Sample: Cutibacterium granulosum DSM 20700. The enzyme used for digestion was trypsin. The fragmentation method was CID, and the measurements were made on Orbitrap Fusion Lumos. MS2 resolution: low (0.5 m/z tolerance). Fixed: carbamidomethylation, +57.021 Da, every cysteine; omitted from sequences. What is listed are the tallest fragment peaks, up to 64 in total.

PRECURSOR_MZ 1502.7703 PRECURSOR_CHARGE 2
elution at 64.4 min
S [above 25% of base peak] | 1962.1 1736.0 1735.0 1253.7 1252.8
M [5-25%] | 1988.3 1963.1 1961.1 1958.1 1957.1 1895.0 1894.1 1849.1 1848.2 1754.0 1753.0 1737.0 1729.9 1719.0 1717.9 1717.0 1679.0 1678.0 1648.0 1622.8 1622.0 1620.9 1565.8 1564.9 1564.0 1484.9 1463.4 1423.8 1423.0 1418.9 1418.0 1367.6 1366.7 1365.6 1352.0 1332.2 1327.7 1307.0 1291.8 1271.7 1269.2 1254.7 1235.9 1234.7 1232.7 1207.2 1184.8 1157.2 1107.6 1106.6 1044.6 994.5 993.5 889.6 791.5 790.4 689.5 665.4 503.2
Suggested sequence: AVGLQTSTGGGDLLGGGPTLPHEVTWDQIK
Certainty: confident
Modified residues: none; Share of listed intensity explained: 63%; Bond coverage: 13 of 29; Residues the ladder does not order: A1-V2, G3-D12, P18-T19, P21-E23, D27-K30
Ion assignments: y4 503.2; y5 689.5; y6 790.4; y6 13C 791.5; y7 889.6; b12 1044.6; y10-H2O 1234.7; y10 1252.8; y10 13C 1253.7; b15 1327.7; y11 1365.6; y11 13C 1366.7; y28(2+) 1418.0; y13 1564.0; y13 13C 1564.9; y14 1620.9; b19-H2O 1622.0; y15 1678.0; y15 13C 1679.0; y16-H2O 1717.0; y16-NH3 1717.9; y16-NH3 13C 1719.0; y16 1735.0; y16 13C 1736.0; b20 1753.0; b20 13C 1754.0; y17 1848.2; y17 13C 1849.1; y18 1961.1